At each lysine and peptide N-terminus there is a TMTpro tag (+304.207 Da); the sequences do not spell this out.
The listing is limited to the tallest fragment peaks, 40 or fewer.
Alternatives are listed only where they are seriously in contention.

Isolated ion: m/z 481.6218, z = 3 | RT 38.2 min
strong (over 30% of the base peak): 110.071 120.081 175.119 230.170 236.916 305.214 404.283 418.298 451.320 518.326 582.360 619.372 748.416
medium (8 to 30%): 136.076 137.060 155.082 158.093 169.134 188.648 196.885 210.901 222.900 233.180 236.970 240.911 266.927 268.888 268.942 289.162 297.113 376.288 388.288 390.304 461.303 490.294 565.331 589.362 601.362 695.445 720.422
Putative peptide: VNTELMK
Confidence: almost certain, 99%
Modified residues: only the fixed ones
Elemental formula: C51[13C]14H113N11[15N]4O18S
Explained intensity: 45%
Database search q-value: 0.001
Taxon: Homo sapiens
Stretches of unproven order: none
Explained peaks: y1 (451.320) | tag ion (305.214) | b1 (404.283) | b2 (518.326) | b4 (748.416) | y2 (582.360) | b3 (619.372) | b3-H2O (601.362) | a4 (720.422) | y3 (695.445) | y2-NH3 (565.331) | a1 (376.288)

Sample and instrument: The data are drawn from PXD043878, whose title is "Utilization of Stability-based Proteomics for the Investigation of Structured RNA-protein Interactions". The sample is from Homo sapiens. Conditions of this sample: strain: LNCaP; material: nuclear lysate. Protease: trypsin. Precursors were fragmented using HCD; instrument: Orbitrap Exploris 480.